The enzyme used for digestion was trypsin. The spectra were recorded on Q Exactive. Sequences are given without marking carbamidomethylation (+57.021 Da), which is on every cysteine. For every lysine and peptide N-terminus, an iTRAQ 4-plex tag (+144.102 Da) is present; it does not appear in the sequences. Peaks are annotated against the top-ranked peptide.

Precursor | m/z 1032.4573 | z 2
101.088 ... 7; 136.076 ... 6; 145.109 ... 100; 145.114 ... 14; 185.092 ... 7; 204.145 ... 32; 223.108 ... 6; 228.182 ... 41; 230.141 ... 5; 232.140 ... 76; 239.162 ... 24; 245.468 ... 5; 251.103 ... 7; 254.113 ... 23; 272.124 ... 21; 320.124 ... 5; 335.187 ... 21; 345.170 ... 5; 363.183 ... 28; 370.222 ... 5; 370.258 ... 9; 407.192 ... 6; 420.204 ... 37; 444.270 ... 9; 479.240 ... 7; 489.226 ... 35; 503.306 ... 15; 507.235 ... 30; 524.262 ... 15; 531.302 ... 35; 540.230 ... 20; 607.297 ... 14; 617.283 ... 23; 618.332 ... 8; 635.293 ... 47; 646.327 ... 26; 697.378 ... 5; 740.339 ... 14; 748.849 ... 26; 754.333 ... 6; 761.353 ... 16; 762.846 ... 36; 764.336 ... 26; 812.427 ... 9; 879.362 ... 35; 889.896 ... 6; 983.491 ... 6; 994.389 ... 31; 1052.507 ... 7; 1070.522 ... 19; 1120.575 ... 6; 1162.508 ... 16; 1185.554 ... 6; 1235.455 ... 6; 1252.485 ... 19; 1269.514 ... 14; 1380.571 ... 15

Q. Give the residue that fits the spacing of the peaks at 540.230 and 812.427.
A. With a residue mass of 272.197, lysine (K) with an iTRAQ 4-plex tag matches the gap of 272.197.

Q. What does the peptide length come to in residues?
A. Residues: 17.

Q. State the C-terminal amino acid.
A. S = serine.

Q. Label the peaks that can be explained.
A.
y5	540.230
y6	812.427
y8	983.491
y9	1070.522
y10	1185.554
b1	232.140
b2	363.183
b3	420.204
b4	507.235
b5	635.293
b6	764.336
b7	879.362
b8	994.389
b11	1252.485
b12^2+	762.846
y2-H2O	251.103
y9-H2O	1052.507
b2-H2O	345.170
b4-H2O	489.226
b5-H2O	617.283
b11-NH3	1235.455
b12-NH3^2+	754.333
b15-NH3^2+	889.896
a1	204.145
a2	335.187
a4	479.240
a5	607.297
int(PS)	185.092
int(PSS-H2O)	254.113
int(PSS)	272.124
int(KP)	370.258
int(GNK)	444.270
int(SGNK)	531.302
Y immonium	136.076
intact tag	145.109

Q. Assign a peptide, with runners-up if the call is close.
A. SMGSQEDDSGNKPSSYS
Confidence: very strong

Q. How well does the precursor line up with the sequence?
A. Calculated m/z 1032.4569 implies an error of +0.4 ppm.

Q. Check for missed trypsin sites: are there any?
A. The peptide contains none.

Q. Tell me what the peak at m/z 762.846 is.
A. The ion observed at m/z 762.846 is b12^2+. It represents the first 12 residues (SMGSQEDDSGNK), charge 2+.